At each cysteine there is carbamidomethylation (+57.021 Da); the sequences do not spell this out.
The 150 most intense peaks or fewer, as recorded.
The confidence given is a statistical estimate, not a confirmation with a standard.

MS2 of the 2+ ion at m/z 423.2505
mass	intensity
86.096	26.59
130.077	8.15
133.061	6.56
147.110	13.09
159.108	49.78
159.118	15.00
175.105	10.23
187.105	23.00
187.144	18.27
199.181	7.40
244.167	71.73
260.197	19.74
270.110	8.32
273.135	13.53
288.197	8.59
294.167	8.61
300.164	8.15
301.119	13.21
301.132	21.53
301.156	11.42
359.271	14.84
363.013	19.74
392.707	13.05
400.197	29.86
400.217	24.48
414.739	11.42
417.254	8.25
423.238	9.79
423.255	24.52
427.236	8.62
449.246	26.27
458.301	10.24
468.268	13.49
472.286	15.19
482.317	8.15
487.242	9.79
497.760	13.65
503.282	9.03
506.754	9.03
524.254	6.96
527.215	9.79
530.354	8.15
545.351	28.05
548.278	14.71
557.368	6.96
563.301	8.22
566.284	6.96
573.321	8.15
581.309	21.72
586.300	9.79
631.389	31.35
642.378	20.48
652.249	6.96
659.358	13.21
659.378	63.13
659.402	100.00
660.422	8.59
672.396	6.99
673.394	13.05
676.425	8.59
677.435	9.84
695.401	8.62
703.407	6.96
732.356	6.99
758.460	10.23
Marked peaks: 147.11 is y1 +K, 260.20 is y2 +I, 359.27 is y3 +V, 545.35 is y4 +W, 659.38 is y5 +N, 758.46 is y6 +V, 187.11 is b2 +SV, 301.16 is b3 +N, 586.30 is b5 +WV, 414.74 is p-NH3++, 400.20 is int VNW, 86.10 is imm. L/I
ID: SVNWVIK (prob. 99%)
Monoisotopic mass: 844.4807 Da
Error: +6.8 ppm
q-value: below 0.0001
Measured neutral mass: 844.486 Da
Residues the ladder does not order: none

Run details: The sample was obtained from Homo sapiens. The digesting enzyme was trypsin. Acquisition was done on TripleTOF 5600.